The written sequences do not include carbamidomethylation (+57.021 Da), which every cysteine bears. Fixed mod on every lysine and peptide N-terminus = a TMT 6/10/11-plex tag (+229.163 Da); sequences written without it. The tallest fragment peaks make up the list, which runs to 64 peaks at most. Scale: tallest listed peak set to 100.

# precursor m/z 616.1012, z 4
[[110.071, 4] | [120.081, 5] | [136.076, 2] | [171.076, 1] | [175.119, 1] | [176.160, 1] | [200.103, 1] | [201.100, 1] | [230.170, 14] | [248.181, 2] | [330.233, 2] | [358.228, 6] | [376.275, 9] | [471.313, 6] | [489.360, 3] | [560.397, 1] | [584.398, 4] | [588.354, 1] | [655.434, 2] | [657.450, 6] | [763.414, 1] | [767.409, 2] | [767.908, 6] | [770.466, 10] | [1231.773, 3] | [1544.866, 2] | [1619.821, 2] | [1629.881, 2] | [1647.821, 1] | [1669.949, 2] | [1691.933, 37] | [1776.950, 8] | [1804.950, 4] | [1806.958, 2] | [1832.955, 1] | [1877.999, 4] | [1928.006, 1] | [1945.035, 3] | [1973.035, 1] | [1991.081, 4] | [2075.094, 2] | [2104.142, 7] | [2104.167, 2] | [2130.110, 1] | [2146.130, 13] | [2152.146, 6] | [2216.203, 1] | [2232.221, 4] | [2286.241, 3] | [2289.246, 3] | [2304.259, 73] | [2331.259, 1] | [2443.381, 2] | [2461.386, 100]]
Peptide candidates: unidentified
Observed mass: 2460.376 Da

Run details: Species of origin: Homo sapiens. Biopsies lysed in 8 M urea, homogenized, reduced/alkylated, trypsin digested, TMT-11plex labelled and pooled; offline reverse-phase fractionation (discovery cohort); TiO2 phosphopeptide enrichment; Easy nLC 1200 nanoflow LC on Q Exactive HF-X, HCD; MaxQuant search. Conditions of this sample: material: esophageal biopsy; multiplexed: Barrett's esophagus, paired adjacent normal and non-Barrett's control biopsies. Digested with trypsin. Spectrometer: Q Exactive HF-X. Charge deconvolution was applied to those fragments whose charge was readable.